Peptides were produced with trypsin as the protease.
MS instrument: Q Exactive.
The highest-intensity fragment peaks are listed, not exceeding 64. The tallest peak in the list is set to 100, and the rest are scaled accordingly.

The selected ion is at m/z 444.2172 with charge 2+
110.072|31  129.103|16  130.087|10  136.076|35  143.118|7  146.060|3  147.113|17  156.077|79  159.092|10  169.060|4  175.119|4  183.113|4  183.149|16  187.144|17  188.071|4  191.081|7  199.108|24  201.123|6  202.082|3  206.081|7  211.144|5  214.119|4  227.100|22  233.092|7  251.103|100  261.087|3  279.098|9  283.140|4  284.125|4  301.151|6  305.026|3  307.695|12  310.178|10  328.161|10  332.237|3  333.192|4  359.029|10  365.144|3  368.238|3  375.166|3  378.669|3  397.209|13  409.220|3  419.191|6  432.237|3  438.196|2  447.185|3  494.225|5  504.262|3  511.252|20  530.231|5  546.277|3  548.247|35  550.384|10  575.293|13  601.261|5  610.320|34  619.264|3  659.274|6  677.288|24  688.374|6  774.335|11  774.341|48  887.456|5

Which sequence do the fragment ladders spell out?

Precursor neutral mass is 886.420 Da (m/z 444.2172, charge state 2+).

The y series goes from the C-terminus, and its starting value is water plus a proton (19.018):
y1 156.077: +137.059 = H
y3 328.161: +172.084 = a mass that would fit A + T
y5 548.247: +220.086 = a mass that would fit G + Y
y6 677.288: +129.041 = E
y7 774.341: +97.053 = P
Subtracting the last y ion from MH+: 113.09 = L/I

b ladder, read from the N-terminal end, beginning with a proton (1.007):
b2 211.144: +210.137 = a mass that would fit L/I + P
b? 397.209: +186.065 = a mass that would fit W, or A + D, or E + G

Joining the ladders at b 397.209 and y 548.247: 57.02 = G
Joining the ladders at b 397.209 and y 328.161: 163.06 = Y

These singly charged ions give only part of the sequence: LPEGY[gap 172.084]H. Each L may be isoleucine.

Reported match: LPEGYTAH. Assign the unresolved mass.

The gap of 172.084 is TA, calculated 172.085.
Whole peptide: calculated 886.418 Da, measured 886.420.

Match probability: 0.99
Assigned peaks:
156.077,y1
328.161,y3
548.247,y5
677.288,y6
774.341,y7
211.144,b2
397.209,b4
530.231,y5-H2O
659.274,y6-H2O
378.669,y7-H2O++
183.149,a2
284.125,internal PEG
447.185,internal PEGY
110.072,imm H
136.076,imm Y